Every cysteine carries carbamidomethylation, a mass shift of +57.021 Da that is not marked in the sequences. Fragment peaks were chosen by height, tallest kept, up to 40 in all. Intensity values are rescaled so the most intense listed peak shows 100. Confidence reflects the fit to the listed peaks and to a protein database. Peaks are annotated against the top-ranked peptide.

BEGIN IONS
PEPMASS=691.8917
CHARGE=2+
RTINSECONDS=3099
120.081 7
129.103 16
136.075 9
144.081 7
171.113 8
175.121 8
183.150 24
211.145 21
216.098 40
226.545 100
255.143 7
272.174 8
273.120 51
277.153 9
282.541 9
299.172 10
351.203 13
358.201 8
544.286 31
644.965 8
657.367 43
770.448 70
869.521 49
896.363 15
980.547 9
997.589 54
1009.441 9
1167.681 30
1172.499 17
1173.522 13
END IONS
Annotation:
y1 +R: 175.12
y2 +P: 272.17
y5 +ASN: 544.29
y6 +I: 657.37
y7 +I: 770.45
y8 +V: 869.52
y9 +Q: 997.59
y11 +GL: 1167.68
b2 +SQ: 216.10
b3 +G: 273.12
y2-NH3: 255.14
b10-NH3: 980.55
int. GL: 171.11
int. QGL: 299.17
Likeliest peptide: SQGLQVIIASNPR [0.99]
Mods: none | Elemental formula: C59H103N19O19 | Mass error: +0.8 ppm | Share of listed intensity explained: 60%

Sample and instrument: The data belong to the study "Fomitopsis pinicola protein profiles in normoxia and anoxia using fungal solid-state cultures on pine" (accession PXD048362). The sample derives from Fomitopsis pinicola. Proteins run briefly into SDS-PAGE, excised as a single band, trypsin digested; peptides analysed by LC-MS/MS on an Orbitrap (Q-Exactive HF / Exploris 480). The sample was digested using trypsin. The instrument was Orbitrap Exploris 480.